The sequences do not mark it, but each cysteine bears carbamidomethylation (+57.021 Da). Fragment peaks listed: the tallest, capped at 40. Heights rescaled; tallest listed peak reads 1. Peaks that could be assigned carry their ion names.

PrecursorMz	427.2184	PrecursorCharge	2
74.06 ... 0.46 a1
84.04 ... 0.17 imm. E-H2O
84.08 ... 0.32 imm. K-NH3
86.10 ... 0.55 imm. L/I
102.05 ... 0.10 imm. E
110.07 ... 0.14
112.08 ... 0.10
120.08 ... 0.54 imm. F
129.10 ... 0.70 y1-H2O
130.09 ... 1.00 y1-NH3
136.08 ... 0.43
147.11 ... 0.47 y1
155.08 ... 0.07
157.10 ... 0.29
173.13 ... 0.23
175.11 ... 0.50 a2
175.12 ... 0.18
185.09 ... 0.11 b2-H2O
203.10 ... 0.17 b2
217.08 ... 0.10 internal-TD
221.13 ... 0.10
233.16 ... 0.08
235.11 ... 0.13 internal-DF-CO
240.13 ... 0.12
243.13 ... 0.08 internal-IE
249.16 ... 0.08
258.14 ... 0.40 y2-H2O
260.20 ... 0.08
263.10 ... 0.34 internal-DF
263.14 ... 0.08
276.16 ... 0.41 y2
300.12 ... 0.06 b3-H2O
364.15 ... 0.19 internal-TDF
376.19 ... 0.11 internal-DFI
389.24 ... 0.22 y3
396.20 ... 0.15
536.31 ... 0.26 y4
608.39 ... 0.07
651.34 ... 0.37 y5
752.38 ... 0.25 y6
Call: TTDFIEK
Confidence: almost certain, 99%
Elemental formula: C38H60N8O14 | Monoisotopic mass: 852.4229 Da | Error: -0.8 ppm | Share of listed intensity explained: 78% | Backbone bonds with an ion: 6 of 6 | Precursor neutral mass: 852.422 Da | Order taken from the database: none

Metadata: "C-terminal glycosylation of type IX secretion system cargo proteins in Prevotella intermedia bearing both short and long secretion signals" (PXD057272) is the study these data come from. The sample analysed here came from Prevotella intermedia ATCC 25611 = DSM 20706. Recorded for this sample: strain: ATCC 25611; medium: brain-heart infusion and tryptic soy broth with hemin, vitamin K and cysteine; time: 24 h growth. The proteins had been digested by trypsin. MS/MS acquired on Orbitrap Fusion Lumos.